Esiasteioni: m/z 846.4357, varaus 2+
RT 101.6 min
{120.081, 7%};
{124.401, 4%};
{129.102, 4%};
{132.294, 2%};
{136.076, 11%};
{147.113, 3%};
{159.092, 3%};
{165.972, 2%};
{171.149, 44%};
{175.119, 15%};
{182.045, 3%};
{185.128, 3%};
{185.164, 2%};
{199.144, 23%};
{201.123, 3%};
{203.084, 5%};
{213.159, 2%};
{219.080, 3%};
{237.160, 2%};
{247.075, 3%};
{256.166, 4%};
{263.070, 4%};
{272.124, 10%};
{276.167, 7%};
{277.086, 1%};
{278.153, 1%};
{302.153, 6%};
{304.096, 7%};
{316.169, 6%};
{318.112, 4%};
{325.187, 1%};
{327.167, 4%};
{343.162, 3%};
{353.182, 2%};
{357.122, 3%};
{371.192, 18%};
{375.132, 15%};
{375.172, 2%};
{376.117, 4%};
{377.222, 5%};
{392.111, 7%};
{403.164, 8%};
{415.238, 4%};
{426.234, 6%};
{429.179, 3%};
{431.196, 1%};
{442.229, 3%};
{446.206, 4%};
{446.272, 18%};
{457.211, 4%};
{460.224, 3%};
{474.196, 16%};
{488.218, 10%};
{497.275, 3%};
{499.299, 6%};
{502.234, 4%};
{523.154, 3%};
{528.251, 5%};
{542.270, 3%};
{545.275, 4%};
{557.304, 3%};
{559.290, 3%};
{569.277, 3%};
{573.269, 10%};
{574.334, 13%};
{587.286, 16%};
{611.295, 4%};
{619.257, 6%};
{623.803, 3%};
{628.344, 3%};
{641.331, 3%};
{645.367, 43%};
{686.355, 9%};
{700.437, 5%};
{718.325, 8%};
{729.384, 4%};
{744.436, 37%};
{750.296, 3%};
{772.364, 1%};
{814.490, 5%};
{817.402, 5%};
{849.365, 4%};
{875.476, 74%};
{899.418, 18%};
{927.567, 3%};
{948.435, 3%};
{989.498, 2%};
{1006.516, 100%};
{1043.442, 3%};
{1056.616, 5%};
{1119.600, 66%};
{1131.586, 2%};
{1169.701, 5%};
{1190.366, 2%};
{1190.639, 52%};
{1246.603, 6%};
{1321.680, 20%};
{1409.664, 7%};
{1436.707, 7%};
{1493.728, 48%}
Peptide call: VVGDMALMMVAQGLTR
Confidence in the match: secure
PTMs: none
Elemental formula: C71H126N20O21S3
Monoisotopic mass: 1690.8569 Da
Bond coverage: 13 of 15
Protein match: Pyruvate carboxylase (Pden_4144, A1B9L4)
Position in protein: 878-893
Matched peaks: y1 (175.119); y2 (276.167); y4 (446.272); y5 (574.334); y6 (645.367); y7 (744.436); y8 (875.476); y9 (1006.516); y10 (1119.600); y11 (1190.639); y12 (1321.680); y13 (1436.707); y14 (1493.728); b2 (199.144); b3 (256.166); b4 (371.192); b5 (502.234); b6 (573.269); b7 (686.355); b8 (817.402); b9 (948.435); b12 (1246.603); y5-NH3 (557.304); y6-NH3 (628.344); y9-NH3 (989.498); b4-H2O (353.182); a2 (171.149); a6 (545.275); internal AL (185.128); internal MA (203.084); internal DM-CO (219.080); internal DM (247.075); internal VGD (272.124); internal MVA (302.153); internal GDM (304.096); internal MAL (316.169); internal DMA (318.112); internal GDMA (375.132); internal VGDM (403.164); internal DMAL (431.196)
Likely interfering peptide: DM[Oxidation]EMLEINPLIVMK (2+, m/z 846.42): y1 (147.113); b2 (263.070); y2 (278.153); y3 (377.222); b3 (392.111); b4 (523.154); y7 (814.490); y8 (927.567); y9 (1056.616); y10 (1169.701)

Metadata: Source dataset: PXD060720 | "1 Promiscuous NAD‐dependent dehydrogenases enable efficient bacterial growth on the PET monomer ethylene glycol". The biological source of the sample is Paracoccus denitrificans SD1. Recorded for this sample: material: cells. Proteins were digested with trypsin. Fragment spectra were generated by HCD and measured on Orbitrap Exploris 480.